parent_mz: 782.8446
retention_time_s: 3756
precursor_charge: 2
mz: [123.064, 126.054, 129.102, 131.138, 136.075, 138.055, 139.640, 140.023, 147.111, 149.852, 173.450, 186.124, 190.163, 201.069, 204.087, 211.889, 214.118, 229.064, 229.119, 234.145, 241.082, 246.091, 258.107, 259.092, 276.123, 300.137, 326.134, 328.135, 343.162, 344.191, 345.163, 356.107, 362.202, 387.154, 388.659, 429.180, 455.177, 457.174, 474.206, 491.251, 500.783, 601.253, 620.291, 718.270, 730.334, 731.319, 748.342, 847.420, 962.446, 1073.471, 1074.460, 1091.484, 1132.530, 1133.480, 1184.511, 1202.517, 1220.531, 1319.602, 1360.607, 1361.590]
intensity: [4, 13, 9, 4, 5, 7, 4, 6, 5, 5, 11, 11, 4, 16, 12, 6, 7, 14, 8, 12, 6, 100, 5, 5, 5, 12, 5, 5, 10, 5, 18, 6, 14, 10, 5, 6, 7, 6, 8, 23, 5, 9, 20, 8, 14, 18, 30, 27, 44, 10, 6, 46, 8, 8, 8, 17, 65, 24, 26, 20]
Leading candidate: MNVEEDVQEEQSK
Reliability: confident, 99%
Mods: none; Molecular formula: C62H101N17O28S; Calculated monoisotopic mass: 1563.6723 Da; Precursor error: +1.5 ppm; Matched intensity: 73%; Cleavages seen: 11 of 12; Protein: Nucleolar protein 14 (NOP14, P78316); Position in protein: 338-350
Peak labels:
m/z 246.091: b2
m/z 1220.531: y10
m/z 1091.484: y9
m/z 962.446: y8
m/z 748.342: y6
m/z 847.420: y7
m/z 1319.602: y11
m/z 491.251: y4
m/z 620.291: y5
m/z 731.319: y6-NH3
m/z 345.163: b3
m/z 1202.517: y10-H2O
m/z 229.064: b2-NH3
m/z 362.202: y3
m/z 730.334: y6-H2O
m/z 234.145: y2
m/z 186.124: NV-CO internal
m/z 1073.471: y9-H2O
m/z 343.162: NVE internal
m/z 387.154: QEE internal
m/z 129.102: y1-H2O
m/z 474.206: b4
m/z 718.270: b6
m/z 229.119: VE internal
m/z 214.118: NV internal
m/z 1074.460: b9
m/z 457.174: b4-NH3
m/z 241.082: EE-H2O internal
m/z 259.092: EE internal
m/z 344.191: y3-H2O
m/z 328.135: b3-NH3
m/z 258.107: QE internal
m/z 147.111: y1

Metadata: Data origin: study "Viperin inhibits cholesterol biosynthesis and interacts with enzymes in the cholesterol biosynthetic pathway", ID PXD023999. Organism: Homo sapiens. The study asks how the antiviral protein viperin affects cholesterol biosynthesis and which proteins it binds. FLAG-tagged viperin or empty vector was expressed in HEK293T cells, and anti-FLAG immunoprecipitates were analysed by label-free proteomics in triplicate to define the viperin interactome. Sample conditions: strain: HEK293T; material: cells; genotype: 3x-FLAG-viperin overexpression; treatment: anti-FLAG pull-down; extract: anti-FLAG immunoprecipitation. Cleavage enzyme: trypsin. Run on Orbitrap Fusion, fragmented with HCD.